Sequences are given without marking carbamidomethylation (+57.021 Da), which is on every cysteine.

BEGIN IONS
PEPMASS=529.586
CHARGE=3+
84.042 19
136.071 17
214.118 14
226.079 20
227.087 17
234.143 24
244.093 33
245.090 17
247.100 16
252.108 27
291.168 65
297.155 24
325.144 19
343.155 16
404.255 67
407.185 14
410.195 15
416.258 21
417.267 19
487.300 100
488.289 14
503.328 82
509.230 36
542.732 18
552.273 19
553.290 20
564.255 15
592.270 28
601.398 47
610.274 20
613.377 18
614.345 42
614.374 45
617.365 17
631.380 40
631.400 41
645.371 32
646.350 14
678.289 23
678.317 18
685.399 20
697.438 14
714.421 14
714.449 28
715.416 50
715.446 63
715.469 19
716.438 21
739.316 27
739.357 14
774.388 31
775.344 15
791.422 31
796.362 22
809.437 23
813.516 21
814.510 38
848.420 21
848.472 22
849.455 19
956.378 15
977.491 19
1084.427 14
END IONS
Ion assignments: y2 234.14; y3 291.17; y4 404.26; y5 503.33; y6 631.38; y7 791.42; y8 848.42; y9 977.49; b3 252.11; b5 509.23; b6 610.27; b7 739.32; b9 956.38; b10 1084.43; y6-H2O 613.38; y6-NH3 614.35; y7-NH3 774.39; b6-H2O 592.27
Assignment: GGHWATEGCQVLGSK
Est. probability: 99%
Monoisotopic mass: 1585.7307 Da
Explained intensity: 35%
Backbone bonds with an ion: 10 of 14
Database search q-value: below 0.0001
Protein: Adhesion G protein-coupled receptor E5 (ADGRE5, P48960)
Location: 505-519
Precursor neutral mass: 1585.736 Da
Order not fixed by the main ion series: G1-H3, W4-A5, S14-K15

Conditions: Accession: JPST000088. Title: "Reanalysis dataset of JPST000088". The sample was obtained from Homo sapiens. Proteolytic enzyme: trypsin. Acquired on TripleTOF 5600.